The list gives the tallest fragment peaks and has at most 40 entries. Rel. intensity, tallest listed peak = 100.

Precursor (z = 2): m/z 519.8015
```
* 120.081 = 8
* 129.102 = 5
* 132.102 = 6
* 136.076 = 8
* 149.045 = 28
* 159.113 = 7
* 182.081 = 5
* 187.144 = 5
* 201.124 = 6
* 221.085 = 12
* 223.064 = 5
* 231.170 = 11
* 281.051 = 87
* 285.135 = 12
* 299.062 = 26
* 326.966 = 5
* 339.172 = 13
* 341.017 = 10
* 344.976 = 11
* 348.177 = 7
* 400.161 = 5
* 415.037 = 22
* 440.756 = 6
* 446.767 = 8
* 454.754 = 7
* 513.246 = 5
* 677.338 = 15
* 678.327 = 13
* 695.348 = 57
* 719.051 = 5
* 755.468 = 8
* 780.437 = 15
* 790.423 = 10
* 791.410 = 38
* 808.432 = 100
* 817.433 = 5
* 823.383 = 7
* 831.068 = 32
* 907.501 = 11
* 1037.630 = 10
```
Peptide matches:
- QHVTTQLVL | 90%
Modifications: none | Error: +1.4 ppm | Bond coverage: 3 of 8 | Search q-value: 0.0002 | Residues whose order the peaks leave open: Q1-Q6
Assignments: [(132.102, "y1"), (231.170, "y2"), (695.348, "b6"), (348.177, "b6^2"), (808.432, "b7"), (907.501, "b8"), (755.468, "y7-H2O"), (446.767, "y8-H2O^2"), (677.338, "b6-H2O"), (678.327, "b6-NH3"), (339.172, "b6-H2O^2"), (790.423, "b7-H2O"), (791.410, "b7-NH3"), (780.437, "a7"), (201.124, "internal-VT")]

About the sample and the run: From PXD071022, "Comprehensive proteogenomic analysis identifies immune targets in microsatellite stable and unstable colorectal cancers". Organism(s): Homo sapiens. Sample details: material: primary tumor tissue (colon); clinical group: colorectal adenocarcinoma; extract: HLA class I peptides (W6/32 immunoprecipitation). The peptides were not produced by a protease digestion step. Data acquired on Orbitrap Ascend.